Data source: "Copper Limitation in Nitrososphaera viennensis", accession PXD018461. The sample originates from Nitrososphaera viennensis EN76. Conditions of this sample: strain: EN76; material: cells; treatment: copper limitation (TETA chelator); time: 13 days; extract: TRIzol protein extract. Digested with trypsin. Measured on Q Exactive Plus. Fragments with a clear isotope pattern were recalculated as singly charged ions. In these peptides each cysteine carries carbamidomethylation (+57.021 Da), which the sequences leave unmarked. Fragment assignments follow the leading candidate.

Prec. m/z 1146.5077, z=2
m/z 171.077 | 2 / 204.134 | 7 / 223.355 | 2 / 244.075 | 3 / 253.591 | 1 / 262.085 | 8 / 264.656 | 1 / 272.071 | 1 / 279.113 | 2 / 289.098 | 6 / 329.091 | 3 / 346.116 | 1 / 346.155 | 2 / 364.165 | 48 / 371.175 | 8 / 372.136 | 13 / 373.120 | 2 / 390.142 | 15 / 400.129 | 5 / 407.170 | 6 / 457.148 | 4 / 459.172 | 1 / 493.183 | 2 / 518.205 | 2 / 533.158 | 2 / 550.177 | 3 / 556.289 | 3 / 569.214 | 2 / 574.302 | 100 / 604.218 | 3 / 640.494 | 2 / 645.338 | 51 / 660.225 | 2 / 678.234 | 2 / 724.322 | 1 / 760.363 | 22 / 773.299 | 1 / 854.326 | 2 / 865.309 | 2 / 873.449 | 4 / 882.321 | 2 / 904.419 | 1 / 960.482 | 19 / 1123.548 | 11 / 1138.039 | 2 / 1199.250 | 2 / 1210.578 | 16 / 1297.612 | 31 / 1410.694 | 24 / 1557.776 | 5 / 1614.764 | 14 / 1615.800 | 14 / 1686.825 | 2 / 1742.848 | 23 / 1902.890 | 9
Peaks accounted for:
204.134  y2+
244.075  b2-H2O+
262.085  b2+
289.098  int. QC
346.116  int. QCG
346.155  y3-H2O+
364.165  y3+
371.175  int. PIC
372.136  b3-H2O+
373.120  b3-NH3+
390.142  b3+
550.177  b4+
574.302  y5+
645.338  y6+
660.225  b6-H2O+
678.234  b6+
760.363  y7+
854.326  a8+
873.449  y8+
882.321  b8+
960.482  y9+
1123.548  y10+
1210.578  y11+
1297.612  y12+
1410.694  y13+
1557.776  y14+
1742.848  y17+
1902.890  y18+
Candidates, best first:
  CTQCGAGFLSSYSLDAPICGK 99%
Modified residues: only the fixed ones; Chemical formula: C96H150N26O33S3; Mass error: -0.5 ppm; Intensity explained: 84%; Bond coverage: 16 of 20; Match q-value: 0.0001; From protein: Uncharacterized protein (NVIE_022780, A0A060HIY4); Location: 58-78; Protein's organism: Nitrososphaera viennensis; Precursor neutral mass: 2291.001 Da; Order not shown by the fragments: C1-T2, G5-A6, P17-I18, G20-K21